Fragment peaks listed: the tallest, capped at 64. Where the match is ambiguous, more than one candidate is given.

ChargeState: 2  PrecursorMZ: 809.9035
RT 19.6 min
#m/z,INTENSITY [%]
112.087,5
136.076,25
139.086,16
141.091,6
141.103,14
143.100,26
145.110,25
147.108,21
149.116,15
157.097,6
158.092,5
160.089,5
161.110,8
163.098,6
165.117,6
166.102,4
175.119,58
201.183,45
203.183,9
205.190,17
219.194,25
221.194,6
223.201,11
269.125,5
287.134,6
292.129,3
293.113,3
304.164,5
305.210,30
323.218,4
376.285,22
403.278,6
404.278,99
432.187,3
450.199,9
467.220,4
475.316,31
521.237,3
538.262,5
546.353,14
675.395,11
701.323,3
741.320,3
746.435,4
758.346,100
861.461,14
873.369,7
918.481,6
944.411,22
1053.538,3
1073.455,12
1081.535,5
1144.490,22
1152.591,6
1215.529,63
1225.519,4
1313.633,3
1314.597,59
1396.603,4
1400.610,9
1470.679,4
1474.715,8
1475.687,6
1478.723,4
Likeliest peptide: (itraq8)-VAAEADGYAYER
Estimated confidence: 0.99
PTMs: an iTRAQ 8-plex tag on the N-terminus
Molecular formula: C64[13C]7H107N18[15N]O24
Monoisotopic mass: 1617.7942 Da
Precursor mass error: -1.1 ppm
Bond coverage: 11 of 11
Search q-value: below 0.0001
From protein: RNA binding motif protein 4.1 (A0A3Q1F1R4)
Neutral mass: 1617.792 Da
Order not fixed by the main ion series: none
Peak labels: 112.087: imm R-NH3, 136.076: imm Y, 158.092: y1-NH3, 175.119: y1, 287.134: y2-NH3, 292.129: int. GYA, 293.113: int. YE, 304.164: y2, 305.210: whole tag, 376.285: a1, 404.278: b1, 450.199: y3-NH3, 467.220: y3, 475.316: b2, 521.237: y4-NH3, 538.262: y4, 546.353: b3, 675.395: b4, 701.323: y5, 741.320: y6-NH3, 746.435: b5, 758.346: y6, 861.461: b6, 873.369: y7, 918.481: b7, 944.411: y8, 1073.455: y9, 1081.535: b8, 1144.490: y10, 1152.591: b9, 1215.529: y11

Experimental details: The sample is from Acanthochromis polyacanthus. Recorded for this sample: material: whole brain; time: juvenile, 5 weeks old; extract: protein, tryptic peptides, SCX fractionated; mixed channels: control and elevated CO2 (short-term, long-term, inter-generational) for sensitive and tolerant parental phenotypes. The protease here was trypsin. The mass spectrometer used for acquisition was Q Exactive HF.